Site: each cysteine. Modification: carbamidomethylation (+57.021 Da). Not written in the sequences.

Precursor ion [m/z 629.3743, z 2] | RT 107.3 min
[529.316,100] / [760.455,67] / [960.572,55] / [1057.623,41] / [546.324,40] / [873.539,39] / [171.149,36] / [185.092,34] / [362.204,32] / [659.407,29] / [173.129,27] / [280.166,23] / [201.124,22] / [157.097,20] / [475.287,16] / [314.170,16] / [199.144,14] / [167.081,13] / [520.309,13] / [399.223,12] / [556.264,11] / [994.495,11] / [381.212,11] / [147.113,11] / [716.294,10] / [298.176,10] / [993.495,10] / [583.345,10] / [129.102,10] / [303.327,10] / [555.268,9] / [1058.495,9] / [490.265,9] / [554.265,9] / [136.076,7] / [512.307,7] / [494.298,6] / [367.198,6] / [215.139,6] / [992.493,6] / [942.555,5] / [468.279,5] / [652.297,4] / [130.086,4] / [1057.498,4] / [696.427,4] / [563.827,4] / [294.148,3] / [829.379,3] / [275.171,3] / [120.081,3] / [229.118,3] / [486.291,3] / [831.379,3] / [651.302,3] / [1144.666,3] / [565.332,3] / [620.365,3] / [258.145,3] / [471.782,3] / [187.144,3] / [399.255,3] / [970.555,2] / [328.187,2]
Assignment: LSPSLTIAISQK
ID confidence: high
Close rivals: none found
Modifications: none; Elemental formula: C56H100N14O18; Explained intensity: 74%; Cleavages seen: 11 of 11; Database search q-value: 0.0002; Protein: Aspartate aminotransferase (NAMH_0822, B9L9B7); Precursor neutral mass: 1256.734 Da; Residues whose order the peaks leave open: none
Fragment matches: 147.113 = y1, 275.171 = y2, 362.204 = y3, 475.287 = y4, 546.324 = y5, 659.407 = y6, 760.455 = y7, 873.539 = y8, 960.572 = y9, 1057.623 = y10, 529.316 = y10(2+), 1144.666 = y11, 201.124 = b2, 298.176 = b3, 129.102 = y1-H2O, 130.086 = y1-NH3, 258.145 = y2-NH3, 942.555 = y9-H2O, 471.782 = y9-H2O(2+), 520.309 = y10-H2O(2+), 563.827 = y11-H2O(2+), 280.166 = b3-H2O, 367.198 = b4-H2O, 173.129 = a2, 620.365 = precursor-H2O(2+), 157.097 = int. SP-CO, 167.081 = int. SP-H2O, 185.092 = int. SP, 187.144 = int. LT-CO, 215.139 = int. LT, 399.223 = int. PSLT, 512.307 = int. PSLTI, 583.345 = int. PSLTIA

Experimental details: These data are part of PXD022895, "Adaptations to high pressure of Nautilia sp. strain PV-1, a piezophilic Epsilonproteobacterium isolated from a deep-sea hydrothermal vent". The biological material was derived from Nautilia sp. PV-1. The sample: strain: PV-1; material: cells; genome: NZ_CP026530. Cleavage enzyme: trypsin. Acquisition was done on Q Exactive HF.